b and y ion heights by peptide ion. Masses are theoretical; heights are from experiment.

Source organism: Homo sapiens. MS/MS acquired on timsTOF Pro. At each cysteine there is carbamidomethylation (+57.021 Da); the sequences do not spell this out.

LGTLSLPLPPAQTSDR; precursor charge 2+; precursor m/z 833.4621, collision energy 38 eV
385.245 <1000> b4
472.277 <524> b5
585.361 <405> b6
795.497 <274> b8
871.427 <762> y8
984.511 <595> y9
1081.564 <393> y10
1281.680 <298> y12

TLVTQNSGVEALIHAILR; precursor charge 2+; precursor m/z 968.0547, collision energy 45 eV
288.203 <1000> y2
401.287 <820> y3
415.255 <492> b4
472.324 <803> y4
543.314 <820> b5
609.383 <787> y5
722.467 <426> y6
835.551 <754> y7
900.479 <639> b9
1035.631 <410> y9
1134.699 <361> y10
1191.721 <328> y11
1213.642 <524> b12
1278.753 <820> y12

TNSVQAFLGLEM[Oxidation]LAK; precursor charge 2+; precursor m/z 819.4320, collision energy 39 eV
216.098 <389> b2
303.130 <976> b3
331.234 <619> y3
402.198 <714> b4
478.269 <540> y4
530.257 <675> b5
601.294 <603> b6
607.312 <603> y5
720.396 <270> y6
748.362 <262> b7
777.417 <730> y7
861.446 <857> b8
890.502 <1000> y8
918.468 <286> b9
1037.570 <651> y9
1108.607 <444> y10
1160.595 <270> b11
1236.666 <365> y11
1420.714 <349> b13
1491.751 <87> b14

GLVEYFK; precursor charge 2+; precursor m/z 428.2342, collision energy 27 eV
294.181 <686> y2
399.224 <291> b4
457.245 <967> y3
586.287 <1000> y4
685.356 <848> y5